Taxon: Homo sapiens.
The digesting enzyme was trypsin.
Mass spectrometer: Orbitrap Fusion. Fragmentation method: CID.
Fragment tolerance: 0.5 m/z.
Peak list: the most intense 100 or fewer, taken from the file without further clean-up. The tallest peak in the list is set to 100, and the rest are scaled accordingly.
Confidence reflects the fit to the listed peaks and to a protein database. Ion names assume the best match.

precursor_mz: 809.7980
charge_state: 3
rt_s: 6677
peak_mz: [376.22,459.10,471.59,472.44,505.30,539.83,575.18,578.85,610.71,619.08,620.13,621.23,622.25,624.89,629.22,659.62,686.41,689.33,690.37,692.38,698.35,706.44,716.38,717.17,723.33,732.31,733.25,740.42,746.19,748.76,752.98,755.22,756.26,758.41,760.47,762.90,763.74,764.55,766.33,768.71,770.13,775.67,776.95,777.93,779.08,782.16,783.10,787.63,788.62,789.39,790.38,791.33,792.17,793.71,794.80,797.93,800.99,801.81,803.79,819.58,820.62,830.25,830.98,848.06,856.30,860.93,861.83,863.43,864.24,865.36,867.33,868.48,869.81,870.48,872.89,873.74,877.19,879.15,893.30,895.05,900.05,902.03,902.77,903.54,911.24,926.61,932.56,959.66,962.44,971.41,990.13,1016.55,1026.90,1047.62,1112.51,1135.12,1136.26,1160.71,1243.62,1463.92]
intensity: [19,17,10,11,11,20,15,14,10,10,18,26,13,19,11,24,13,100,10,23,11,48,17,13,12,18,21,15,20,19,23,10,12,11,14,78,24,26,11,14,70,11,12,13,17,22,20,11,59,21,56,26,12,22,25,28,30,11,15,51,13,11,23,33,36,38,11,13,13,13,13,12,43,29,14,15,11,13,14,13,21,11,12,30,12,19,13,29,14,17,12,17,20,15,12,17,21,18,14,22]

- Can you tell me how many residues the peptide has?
  19 residues long.

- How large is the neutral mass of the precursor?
  M = (m/z − 1.00728) × 3 = 2426.372 Da.

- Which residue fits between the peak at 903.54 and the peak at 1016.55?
  Difference 113.01, in line with leucine or isoleucine (L/I) (residue mass 113.08).

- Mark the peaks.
  y1 = 376.22; y2 = 505.30; y4 = 689.33; y5 = 790.38; y6 = 903.54; y7 = 1016.55; y18²⁺ = 1136.26; b9²⁺ = 539.83; b11²⁺ = 624.89; b12²⁺ = 706.44; b13²⁺ = 762.90; b14²⁺ = 819.58; b15²⁺ = 869.81; b15-H2O²⁺ = 860.93; b10²⁺ or y3-NH3 = 575.18; y4 isotope = 690.37; y5 isotope = 791.33

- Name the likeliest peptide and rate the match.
  1. RREPLPSLEAVYLITPSEK(tmt), 99%

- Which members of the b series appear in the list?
  b9, b11, b12, b13, b14 and b15.

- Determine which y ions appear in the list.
  y1, y2, y4, y5, y6, y7 and y18.